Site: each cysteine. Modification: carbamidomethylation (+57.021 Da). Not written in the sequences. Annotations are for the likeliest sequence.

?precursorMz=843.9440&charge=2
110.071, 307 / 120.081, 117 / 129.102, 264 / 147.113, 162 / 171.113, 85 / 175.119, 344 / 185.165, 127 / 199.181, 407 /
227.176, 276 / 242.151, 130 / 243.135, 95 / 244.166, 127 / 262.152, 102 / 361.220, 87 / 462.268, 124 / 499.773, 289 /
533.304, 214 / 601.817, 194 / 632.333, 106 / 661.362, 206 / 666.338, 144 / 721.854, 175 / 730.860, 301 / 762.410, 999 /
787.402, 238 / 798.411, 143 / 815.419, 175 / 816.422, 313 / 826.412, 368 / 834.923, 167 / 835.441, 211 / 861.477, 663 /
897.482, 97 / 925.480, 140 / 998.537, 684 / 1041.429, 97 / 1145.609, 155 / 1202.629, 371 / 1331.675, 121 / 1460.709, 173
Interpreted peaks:
  110.071 imm. H
  120.081 imm. F
  175.119 y1
  199.181 a2
  227.176 b2
  243.135 int(LE)
  262.152 y2
  361.220 y3
  462.268 y4
  499.773 y9^2+
  533.304 y5
  601.817 y11^2+
  661.362 y6
  666.338 y12^2+
  721.854 y13-H2O^2+
  730.860 y13^2+
  762.410 y7
  787.402 y14^2+
  798.411 a7
  826.412 b7
  861.477 y8
  897.482 a8
  925.480 b8
  998.537 y9
  1145.609 y10
  1202.629 y11
  1331.675 y12
  1460.709 y13
Putative IDs:
* LLEEGFHVTQATVSR	near certain
Modified residues: none
Molecular formula: C74H119N21O24
Cleavages seen: 14 of 14
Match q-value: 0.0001
Source protein: Arginine repressor (argR, A0A857DHY0)
Organism: Dehalobacter restrictus

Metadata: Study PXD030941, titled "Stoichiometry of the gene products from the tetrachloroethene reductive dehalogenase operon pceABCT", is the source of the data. Source species: Dehalobacter restrictus. The peptides come from proteins digested with trypsin. Spectra from Orbitrap Exploris 480, fragmentation method HCD.